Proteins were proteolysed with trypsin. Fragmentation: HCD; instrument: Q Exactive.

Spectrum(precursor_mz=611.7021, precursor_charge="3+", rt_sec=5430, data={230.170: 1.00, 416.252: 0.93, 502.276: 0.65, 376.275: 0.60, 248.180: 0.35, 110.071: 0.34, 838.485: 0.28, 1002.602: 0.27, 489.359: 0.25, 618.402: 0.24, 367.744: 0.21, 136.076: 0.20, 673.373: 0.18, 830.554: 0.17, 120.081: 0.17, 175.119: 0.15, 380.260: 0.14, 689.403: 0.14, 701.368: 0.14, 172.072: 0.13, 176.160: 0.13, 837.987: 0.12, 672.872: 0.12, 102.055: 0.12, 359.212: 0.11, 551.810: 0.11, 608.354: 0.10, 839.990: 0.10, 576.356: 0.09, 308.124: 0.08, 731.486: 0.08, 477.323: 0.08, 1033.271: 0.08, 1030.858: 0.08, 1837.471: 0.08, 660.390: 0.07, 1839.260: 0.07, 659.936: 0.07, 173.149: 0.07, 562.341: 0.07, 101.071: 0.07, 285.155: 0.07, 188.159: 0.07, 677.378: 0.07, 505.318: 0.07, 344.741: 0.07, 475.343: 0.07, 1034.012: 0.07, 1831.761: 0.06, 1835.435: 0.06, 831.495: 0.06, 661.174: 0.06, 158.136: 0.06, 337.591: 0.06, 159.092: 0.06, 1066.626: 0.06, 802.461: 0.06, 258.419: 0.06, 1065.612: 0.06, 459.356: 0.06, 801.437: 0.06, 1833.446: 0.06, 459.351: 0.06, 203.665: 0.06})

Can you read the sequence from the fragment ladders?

The precursor ion at m/z 611.7021 carries charge 3+, so its neutral mass is 1832.084 Da.

y series, read from the C-terminus, starting from water plus a proton (19.018):
y1 376.275: +357.257 = K(+229.16)
y2 489.359: +113.084 = L/I
y3 618.402: +129.043 = E
y4 731.486: +113.084 = L/I
y5 830.554: +99.068 = V
y7 1002.602: +172.048 = a gap, perhaps D + G
What is left from the last y ion to MH+: 830.49 = a gap (residues unknown)

b series, N-terminal end first, starting from the mass of a proton (1.007):
b1 359.212: +358.205 = E with the terminal +229.16
b3 831.495: +472.283 = a gap, perhaps D + K(+229.16)

Putting the steps together: [TMT6plex]-E[gap 472.283][gap 172.048]VLELK[TMT6plex]. This is not a full sequence. L is written for L/I.

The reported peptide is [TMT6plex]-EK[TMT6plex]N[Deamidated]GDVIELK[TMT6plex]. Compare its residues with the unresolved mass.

K[TMT6plex]N[Deamidated] weighs 472.285, for the gap of 472.283.
GD weighs 172.048, for the gap of 172.048.
Whole peptide: calculated 1832.086 Da, measured 1832.084.

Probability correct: 0.99
Fragment assignments: 102.055 is immonium E, 230.170 is whole tag, 359.212 is b1, 376.275 is y1, 416.252 is b3++, 489.359 is y2, 502.276 is b5++, 551.810 is b6++, 608.354 is b7++, 618.402 is y3, 672.872 is b8++, 673.373 is b8++ M+1, 731.486 is y4, 830.554 is y5, 831.495 is b3, 1002.602 is y7